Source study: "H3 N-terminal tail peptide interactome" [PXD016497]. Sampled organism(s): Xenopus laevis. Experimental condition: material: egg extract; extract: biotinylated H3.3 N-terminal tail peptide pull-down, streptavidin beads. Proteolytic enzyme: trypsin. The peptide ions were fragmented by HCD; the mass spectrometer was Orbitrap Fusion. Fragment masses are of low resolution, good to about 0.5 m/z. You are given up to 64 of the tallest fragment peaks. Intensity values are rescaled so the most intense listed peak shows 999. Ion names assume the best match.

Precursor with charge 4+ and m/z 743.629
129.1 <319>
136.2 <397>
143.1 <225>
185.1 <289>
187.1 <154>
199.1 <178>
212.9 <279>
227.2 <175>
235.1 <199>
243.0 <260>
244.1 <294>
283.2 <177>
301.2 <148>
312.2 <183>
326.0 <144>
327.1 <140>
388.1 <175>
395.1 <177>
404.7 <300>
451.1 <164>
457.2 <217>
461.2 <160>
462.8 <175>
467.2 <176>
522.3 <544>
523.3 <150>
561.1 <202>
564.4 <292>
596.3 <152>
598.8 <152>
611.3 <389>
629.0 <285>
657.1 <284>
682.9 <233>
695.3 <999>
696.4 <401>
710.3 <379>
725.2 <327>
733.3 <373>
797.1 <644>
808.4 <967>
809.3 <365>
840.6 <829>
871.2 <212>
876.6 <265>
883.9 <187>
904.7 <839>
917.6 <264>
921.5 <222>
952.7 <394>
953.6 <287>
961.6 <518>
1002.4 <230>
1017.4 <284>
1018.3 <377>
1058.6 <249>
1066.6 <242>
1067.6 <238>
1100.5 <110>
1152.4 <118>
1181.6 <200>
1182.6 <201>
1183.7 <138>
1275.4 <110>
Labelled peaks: 312.2 = y2 | 522.3 = y4 | 710.3 = y6 | 952.7 = y8 | 1066.6 = y9 | 1181.6 = y10 | 797.1 = y14++ | 840.6 = y15++ | 904.7 = y17++ | 961.6 = y18++ | 451.1 = b4 | 564.4 = b5 | 695.3 = b6 | 808.4 = b7 | 404.7 = b7++ | 921.5 = b8 | 461.2 = b8++ | 611.3 = b11++ | 523.3 = y4 isotope | 696.4 = b6 isotope | 809.3 = b7 isotope
Possible identities:
#1 HEIALMLLENGASPDAKDNLESTPLHR (high, 99%)
Intensity explained: 49%
Backbone bonds with an ion: 16 of 26
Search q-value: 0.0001
Precursor neutral mass: 2970.487 Da
Order not fixed by the main ion series: H1-A4, P14-K17, L20-E21, S22-T23, P24-L25, H26-R27